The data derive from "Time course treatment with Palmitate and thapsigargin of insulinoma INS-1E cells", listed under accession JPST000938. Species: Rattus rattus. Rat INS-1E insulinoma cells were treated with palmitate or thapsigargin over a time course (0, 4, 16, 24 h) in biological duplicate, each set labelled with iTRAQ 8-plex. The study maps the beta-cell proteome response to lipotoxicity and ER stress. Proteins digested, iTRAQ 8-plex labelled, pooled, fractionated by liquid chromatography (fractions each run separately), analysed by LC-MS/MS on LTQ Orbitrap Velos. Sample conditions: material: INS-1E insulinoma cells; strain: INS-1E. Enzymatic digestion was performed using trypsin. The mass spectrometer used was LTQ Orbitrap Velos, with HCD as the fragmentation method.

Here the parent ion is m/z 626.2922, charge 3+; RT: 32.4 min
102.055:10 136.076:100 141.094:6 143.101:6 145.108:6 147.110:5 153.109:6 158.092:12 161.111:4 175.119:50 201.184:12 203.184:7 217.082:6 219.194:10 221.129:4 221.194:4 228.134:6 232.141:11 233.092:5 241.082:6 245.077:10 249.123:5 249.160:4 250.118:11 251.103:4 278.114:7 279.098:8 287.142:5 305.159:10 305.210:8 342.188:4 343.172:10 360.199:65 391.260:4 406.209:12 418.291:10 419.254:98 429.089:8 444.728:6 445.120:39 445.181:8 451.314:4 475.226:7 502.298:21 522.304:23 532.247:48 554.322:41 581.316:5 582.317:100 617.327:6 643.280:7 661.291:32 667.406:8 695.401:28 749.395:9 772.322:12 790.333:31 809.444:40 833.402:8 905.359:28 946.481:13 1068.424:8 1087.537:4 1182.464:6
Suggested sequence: (+304.21)-NYLNYDEEGDQGR (0.99)
Modifications: an iTRAQ 8-plex tag on the N-terminus; Calculated mass: 1875.8542 Da; Precursor mass error: +0.3 ppm; Share of listed intensity explained: 75%; Bonds covered: 12 of 12; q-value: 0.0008; Precursor neutral mass: 1875.855 Da; Order taken from the database: none
Ions assigned:
102.055 10 imm. E
136.076 100 imm. Y
141.094 6 unknown
143.101 6 unknown
145.108 6 unknown
147.110 5 unknown
153.109 6 unknown
158.092 12 y1-NH3
161.111 4 unknown
175.119 50 y1
201.184 12 unknown
203.184 7 unknown
217.082 6 int DE-CO
219.194 10 unknown
221.129 4 unknown
221.194 4 unknown
228.134 6 int LN
232.141 11 y2
233.092 5 unknown
241.082 6 unknown
245.077 10 int DE
249.123 5 unknown
249.160 4 unknown
250.118 11 int NY-CO
251.103 4 int YD-CO
278.114 7 int NY
279.098 8 int YD
287.142 5 unknown
305.159 10 unknown
305.210 8 tag ion
342.188 4 y3-H2O
343.172 10 y3-NH3
360.199 65 y3
391.260 4 a1
406.209 12 unknown
418.291 10 unknown
419.254 98 b1
429.089 8 unknown
444.728 6 unknown
445.120 39 unknown
445.181 8 unknown
451.314 4 unknown
475.226 7 y4
502.298 21 unknown
522.304 23 unknown
532.247 48 y5
554.322 41 a2
581.316 5 unknown
582.317 100 b2
617.327 6 unknown
643.280 7 y6-H2O
661.291 32 y6
667.406 8 a3
695.401 28 b3
749.395 9 unknown
772.322 12 y7-H2O
790.333 31 y7
809.444 40 b4
833.402 8 unknown
905.359 28 y8
946.481 13 unknown
1068.424 8 y9
1087.537 4 b6
1182.464 6 y10